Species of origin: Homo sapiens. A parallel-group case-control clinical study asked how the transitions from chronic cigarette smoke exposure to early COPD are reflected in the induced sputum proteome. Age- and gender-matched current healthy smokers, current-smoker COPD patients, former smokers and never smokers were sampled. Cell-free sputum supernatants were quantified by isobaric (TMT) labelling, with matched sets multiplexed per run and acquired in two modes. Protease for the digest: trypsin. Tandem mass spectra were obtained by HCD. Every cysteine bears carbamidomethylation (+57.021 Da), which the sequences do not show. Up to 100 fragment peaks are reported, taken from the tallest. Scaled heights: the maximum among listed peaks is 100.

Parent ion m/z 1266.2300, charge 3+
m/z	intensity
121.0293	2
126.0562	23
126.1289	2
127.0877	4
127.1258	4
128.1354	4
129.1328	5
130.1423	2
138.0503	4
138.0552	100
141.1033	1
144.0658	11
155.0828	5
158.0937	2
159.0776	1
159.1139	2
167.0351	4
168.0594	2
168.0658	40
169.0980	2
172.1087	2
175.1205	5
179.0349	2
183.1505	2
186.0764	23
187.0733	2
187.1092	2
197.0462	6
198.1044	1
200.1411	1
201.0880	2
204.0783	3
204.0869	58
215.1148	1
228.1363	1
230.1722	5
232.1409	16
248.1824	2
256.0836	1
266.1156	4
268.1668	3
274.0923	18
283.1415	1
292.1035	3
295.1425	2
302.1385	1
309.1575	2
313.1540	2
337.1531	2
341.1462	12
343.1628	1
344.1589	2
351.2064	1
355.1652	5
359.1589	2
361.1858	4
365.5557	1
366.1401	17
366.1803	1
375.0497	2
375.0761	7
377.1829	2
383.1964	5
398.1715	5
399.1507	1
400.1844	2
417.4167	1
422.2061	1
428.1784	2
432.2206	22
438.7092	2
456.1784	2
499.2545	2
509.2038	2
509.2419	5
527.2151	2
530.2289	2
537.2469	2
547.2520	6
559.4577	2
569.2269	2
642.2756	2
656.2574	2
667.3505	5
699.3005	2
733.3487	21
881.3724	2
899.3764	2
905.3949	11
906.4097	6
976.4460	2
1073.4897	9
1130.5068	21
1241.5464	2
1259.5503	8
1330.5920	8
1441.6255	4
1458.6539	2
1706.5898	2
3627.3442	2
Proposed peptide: VGDSVDAEGPAGDSVDAEGPLGDNIQAEGPAGDSVDAEGR at M+1
How sure: good, 85%
Other candidates: VGDSVDAEGPAGDSVDAEGPLGDN[Deamidated]IQAEGPAGDSVDAEGR [speculative, 5%]
The 1 Da shift has two readings: isotope or deamidation.
Modified residues: none | Theoretical neutral mass: 3794.6627 Da | Matched intensity: 29% | Cleavages seen: 14 of 39 | Protein's organism: Homo sapiens | Precursor neutral mass: 3795.668 Da (M+1 peak)
Peak identities (best match): {"158.0937": "y1-NH3", "175.1205": "y1", "215.1148": "y2-NH3", "232.1409": "y2", "268.1668": "GPL internal", "283.1415": "GPAG internal", "302.1385": "DSV internal", "341.1462": "b4-H2O", "343.1628": "DNI internal", "344.1589": "y3-NH3", "355.1652": "AEGP internal", "359.1589": "b4", "361.1858": "y3", "383.1964": "PLGD internal", "400.1844": "LGDN internal", "428.1784": "PAGDS internal", "432.2206": "y4", "530.2289": "y5-NH3", "537.2469": "y11++", "547.2520": "y5", "733.3487": "y7", "905.3949": "y9", "976.4460": "y10", "1073.4897": "y11", "1130.5068": "y12", "1241.5464": "y13-H2O", "1259.5503": "y13", "1330.5920": "y14", "1441.6255": "y15-NH3", "1458.6539": "y15"}